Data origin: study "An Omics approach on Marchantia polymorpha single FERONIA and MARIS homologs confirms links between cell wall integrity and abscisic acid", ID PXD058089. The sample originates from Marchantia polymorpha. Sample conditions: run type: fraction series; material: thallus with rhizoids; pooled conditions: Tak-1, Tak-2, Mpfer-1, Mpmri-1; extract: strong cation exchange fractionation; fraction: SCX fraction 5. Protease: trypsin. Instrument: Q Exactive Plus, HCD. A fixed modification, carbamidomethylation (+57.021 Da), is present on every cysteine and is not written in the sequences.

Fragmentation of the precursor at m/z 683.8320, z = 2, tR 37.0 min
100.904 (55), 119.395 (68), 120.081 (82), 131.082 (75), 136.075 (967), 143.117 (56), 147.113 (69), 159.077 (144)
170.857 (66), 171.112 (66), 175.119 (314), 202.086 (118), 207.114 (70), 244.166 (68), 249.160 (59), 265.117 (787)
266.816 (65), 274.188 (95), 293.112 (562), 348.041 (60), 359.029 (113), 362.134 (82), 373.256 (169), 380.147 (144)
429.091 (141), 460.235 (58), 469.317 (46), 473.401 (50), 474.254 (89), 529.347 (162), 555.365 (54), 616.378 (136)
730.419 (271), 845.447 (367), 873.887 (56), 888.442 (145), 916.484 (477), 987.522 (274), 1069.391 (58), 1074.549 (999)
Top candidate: YESAADNSGVVVR - secure, 99%
Mods: none | Molecular formula: C57H91N17O22 | Matched intensity: 78% | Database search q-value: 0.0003 | Observed mass: 1365.649 Da
Fragment matches: 131.082 = internal SA-28 | 136.075 = imm. Y | 159.077 = internal SA | 175.119 = y1 | 265.117 = a2 | 274.188 = y2 | 293.112 = b2 | 362.134 = b3-18 | 373.256 = y3 | 380.147 = b3 | 529.347 = y5 | 616.378 = y6 | 730.419 = y7 | 845.447 = y8 | 916.484 = y9 | 987.522 = y10 | 1074.549 = y11